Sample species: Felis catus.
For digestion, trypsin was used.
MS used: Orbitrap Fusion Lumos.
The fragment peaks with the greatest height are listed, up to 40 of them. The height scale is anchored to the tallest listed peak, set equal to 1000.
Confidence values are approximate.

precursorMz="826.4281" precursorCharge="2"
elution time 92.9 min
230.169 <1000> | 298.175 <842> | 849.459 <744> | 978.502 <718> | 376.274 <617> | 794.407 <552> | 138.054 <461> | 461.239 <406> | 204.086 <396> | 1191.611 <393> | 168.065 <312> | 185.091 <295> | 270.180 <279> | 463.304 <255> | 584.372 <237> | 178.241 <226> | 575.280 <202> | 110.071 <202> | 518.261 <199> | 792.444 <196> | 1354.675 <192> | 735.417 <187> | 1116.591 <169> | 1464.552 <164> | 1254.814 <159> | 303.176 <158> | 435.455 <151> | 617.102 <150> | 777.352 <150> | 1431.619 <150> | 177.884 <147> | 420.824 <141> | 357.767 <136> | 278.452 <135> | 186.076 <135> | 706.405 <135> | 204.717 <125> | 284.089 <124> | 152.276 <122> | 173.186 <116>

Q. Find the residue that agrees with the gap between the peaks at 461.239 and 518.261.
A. Gap 57.022: glycine (G), residue mass 57.021.

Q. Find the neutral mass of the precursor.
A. 1650.842 Da. Working: subtract the proton mass 1.00728 from the m/z, then multiply by 2.

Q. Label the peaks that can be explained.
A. 230.169 [cleaved tag], 298.175 [b3], 849.459 [y7], 978.502 [y8], 376.274 [y1], 461.239 [b4], 1191.611 [y11], 185.091 [b2], 270.180 [a3], 463.304 [y2], 575.280 [b6], 518.261 [b5], 792.444 [y6], 1354.675 [y12], 735.417 [y5], 1116.591 [y10-H2O]

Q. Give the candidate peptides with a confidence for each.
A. (ac)-AALYGGVEGGGSQSK(tmt)
Confidence in the match: 99%

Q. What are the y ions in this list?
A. y1, y2, y5, y6, y7, y8, y11 and y12.

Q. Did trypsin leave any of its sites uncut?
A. Missed cleavages: none.

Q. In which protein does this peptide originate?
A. N-acetyl-D-glucosamine kinase (NAGK, A0ABI7XPT4), residues 2 to 16.